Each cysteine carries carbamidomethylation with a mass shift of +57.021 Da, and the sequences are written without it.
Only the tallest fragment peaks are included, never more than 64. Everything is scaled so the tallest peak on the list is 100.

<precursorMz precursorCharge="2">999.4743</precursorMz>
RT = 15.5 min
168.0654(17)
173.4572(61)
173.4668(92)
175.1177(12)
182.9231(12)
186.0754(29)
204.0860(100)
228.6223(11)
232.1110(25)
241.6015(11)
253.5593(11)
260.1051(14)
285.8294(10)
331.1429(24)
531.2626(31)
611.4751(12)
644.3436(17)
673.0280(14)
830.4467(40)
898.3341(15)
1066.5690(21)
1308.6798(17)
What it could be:
1. CVAACQNQHVSVIGANNR [high]
Modifications: only the fixed ones | Elemental formula: C79H132N30O27S2 | Bonds covered: 8 of 17 | Precursor neutral mass: 1996.934 Da | Order not fixed by the main ion series: C1-V2, A4-Q6, N7-Q8, H9-V10, S11-V12, G14-N17
Ions assigned: 175.1177: y1, 232.1110: a2, 260.1051: b2, 331.1429: b3, 531.2626: y5, 644.3436: y6, 830.4467: y8, 1066.5690: y10, 1308.6798: y12

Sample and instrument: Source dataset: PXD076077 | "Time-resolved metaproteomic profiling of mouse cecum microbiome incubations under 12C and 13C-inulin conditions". The sample was digested using trypsin. Recorded with HCD fragmentation (instrument: Orbitrap Fusion).